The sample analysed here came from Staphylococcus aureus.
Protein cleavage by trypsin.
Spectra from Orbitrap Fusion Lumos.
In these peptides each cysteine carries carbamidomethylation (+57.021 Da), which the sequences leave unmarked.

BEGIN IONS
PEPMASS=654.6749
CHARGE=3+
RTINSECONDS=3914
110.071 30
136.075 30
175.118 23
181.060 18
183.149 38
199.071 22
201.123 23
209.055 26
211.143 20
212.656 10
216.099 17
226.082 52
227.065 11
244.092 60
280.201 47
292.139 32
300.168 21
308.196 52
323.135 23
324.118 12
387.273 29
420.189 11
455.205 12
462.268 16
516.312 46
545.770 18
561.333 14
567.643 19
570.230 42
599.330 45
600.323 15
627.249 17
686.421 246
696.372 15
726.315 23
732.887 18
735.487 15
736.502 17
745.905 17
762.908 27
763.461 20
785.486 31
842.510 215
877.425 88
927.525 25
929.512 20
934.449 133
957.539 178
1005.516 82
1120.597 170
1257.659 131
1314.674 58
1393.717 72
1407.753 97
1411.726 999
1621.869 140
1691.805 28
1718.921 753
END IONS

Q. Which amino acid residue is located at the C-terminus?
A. That is arginine (R).

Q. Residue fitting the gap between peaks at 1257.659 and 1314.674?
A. The observed gap, 57.015, agrees with the residue mass of glycine (G), 57.021.

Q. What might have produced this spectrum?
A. ENPPIPGHYDGVGIEIVR (99%)

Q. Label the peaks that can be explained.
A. 1411.726: y13, 1718.921: y16, 686.421: y6, 842.510: y8, 957.539: y9, 1120.597: y10, 1621.869: y15, 1257.659: y11, 1393.717: y13-H2O, 244.092: b2, 1314.674: y12, 226.082: b2-H2O, 308.196: PPI internal, 516.312: y4, 599.330: PPIPGH internal, 570.230: PGHYD internal, 183.149: PI-CO internal, 292.139: PGH internal, 785.486: y7, 110.071: H immonium, 136.075: Y immonium, 387.273: y3, 762.908: y14^2, 323.135: b3-H2O, 175.118: y1, 211.143: PI internal, 216.099: a2, 627.249: PGHYDG internal, 462.268: PPIPG internal, 324.118: b3-NH3, 455.205: PGHY internal, 420.189: b4-H2O, 227.065: b2-NH3

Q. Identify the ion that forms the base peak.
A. The ion at m/z 1411.726 is y13, corresponding to the last 13 residues (PGHYDGVGIEIVR), charge 1+.

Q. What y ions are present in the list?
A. y1, y3, y4, y6, y7, y8, y9, y10, y11, y12, y13, y14, y15 and y16.

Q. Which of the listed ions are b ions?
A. b2.